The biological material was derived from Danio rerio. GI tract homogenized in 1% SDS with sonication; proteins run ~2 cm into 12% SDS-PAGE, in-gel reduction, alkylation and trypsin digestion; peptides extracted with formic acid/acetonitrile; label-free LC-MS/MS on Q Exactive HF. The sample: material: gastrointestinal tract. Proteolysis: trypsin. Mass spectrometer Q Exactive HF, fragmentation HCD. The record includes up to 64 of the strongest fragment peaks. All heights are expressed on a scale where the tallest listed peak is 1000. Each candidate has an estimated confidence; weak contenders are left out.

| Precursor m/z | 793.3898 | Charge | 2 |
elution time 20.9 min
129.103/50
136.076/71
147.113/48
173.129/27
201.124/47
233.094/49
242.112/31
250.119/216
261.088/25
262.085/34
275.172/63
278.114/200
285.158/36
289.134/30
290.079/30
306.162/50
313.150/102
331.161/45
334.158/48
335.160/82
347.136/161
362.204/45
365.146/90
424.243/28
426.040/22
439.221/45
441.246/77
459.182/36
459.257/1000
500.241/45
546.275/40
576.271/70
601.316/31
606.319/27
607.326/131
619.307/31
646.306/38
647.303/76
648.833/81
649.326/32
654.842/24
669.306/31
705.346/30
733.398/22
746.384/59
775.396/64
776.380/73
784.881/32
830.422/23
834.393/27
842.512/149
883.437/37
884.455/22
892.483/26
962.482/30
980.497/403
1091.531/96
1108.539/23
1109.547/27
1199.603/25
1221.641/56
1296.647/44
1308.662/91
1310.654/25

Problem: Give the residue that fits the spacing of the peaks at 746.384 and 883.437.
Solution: Spacing 137.053 -> histidine (H), residue mass 137.059.

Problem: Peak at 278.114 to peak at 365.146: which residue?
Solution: Between the peaks lies a gap of 87.032, matching serine (S), for which the residue mass is 87.032.

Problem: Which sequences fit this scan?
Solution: NYSIQPHGLHYEK [99%]

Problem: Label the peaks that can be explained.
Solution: 129.103 is y1-H2O; 136.076 is immonium Y; 147.113 is y1; 250.119 is a2; 261.088 is b2-NH3; 278.114 is b2; 347.136 is b3-H2O; 365.146 is b3; 439.221 is y3; 546.275 is y9-NH3^2; 576.271 is y4; 647.303 is b11-NH3^2; 654.842 is y11^2; 705.346 is PHGLHY internal; 746.384 is y6; 784.881 is precursor-NH3^2; 883.437 is y7; 962.482 is y8-H2O; 980.497 is y8; 1091.531 is y9-NH3; 1108.539 is y9; 1109.547 is y9 M+1; 1221.641 is y10; 1308.662 is y11

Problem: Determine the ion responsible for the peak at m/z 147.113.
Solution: m/z 147.113 represents y1, namely the last residue (K), charge 1+.

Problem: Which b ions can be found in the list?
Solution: b2 and b3.